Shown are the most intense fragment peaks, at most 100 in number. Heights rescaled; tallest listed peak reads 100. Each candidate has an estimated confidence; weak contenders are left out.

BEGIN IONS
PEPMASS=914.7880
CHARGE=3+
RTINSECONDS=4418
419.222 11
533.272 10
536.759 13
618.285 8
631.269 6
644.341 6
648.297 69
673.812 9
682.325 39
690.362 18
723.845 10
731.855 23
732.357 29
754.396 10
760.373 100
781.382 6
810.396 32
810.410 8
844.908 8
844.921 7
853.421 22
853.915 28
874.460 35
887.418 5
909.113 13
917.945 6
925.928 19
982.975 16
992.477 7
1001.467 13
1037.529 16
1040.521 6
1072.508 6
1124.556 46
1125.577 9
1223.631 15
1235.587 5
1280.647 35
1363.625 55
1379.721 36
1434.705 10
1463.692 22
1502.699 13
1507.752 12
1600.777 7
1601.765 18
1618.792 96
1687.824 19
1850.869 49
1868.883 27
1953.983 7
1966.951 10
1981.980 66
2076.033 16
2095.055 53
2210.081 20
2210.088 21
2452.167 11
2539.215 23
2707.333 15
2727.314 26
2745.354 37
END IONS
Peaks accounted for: 419.222 y4 | 533.272 y5 | 536.759 b9²⁺ | 618.285 b10²⁺ | 631.269 y6-NH3 | 644.341 b5 | 648.297 y6 | 673.812 b11-NH3²⁺ | 682.325 b11²⁺ | 690.362 y13²⁺ | 731.855 b12²⁺ | 732.357 b12²⁺ M+1 | 754.396 y14²⁺ | 760.373 b13²⁺ | 844.908 b15-NH3²⁺ | 853.421 b15²⁺ | 853.915 b15²⁺ M+1 | 874.460 y8 | 887.418 b7 | 909.113 precursor-NH3³⁺ | 925.928 b16-H2O²⁺ | 982.975 b17-NH3²⁺ | 1001.467 b8 | 1037.529 y9 | 1072.508 b9 | 1124.556 y10 | 1223.631 y11 | 1235.587 b10 | 1280.647 y12 | 1363.625 b11 | 1379.721 y13 | 1502.699 b13-NH3 | 1507.752 y14 | 1600.777 b14-H2O | 1601.765 b14-NH3 | 1618.792 b14 | 1687.824 b15-H2O | 1850.869 b16-H2O | 1868.883 b16 | 1953.983 a17 | 1966.951 y18-H2O | 1981.980 b17 | 2095.055 b18 | 2210.081 b19 | 2452.167 b21 | 2539.215 b22
Candidates, best first:
#1 KIEC(+57.02)INENAYQVGVSYLIDNQSGK [99%]
Modified residues: carbamidomethylation on C4 | Formula: C118H188N32O41S | Calculated mass: 2741.3330 Da | Bonds covered: 17 of 23 | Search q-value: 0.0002 | Stretches of unproven order: K1-I5, N6-E7, G23-K24

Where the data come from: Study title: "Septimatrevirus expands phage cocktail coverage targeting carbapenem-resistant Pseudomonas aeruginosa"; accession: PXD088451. The digesting enzyme was trypsin. The instrument used was timsTOF HT.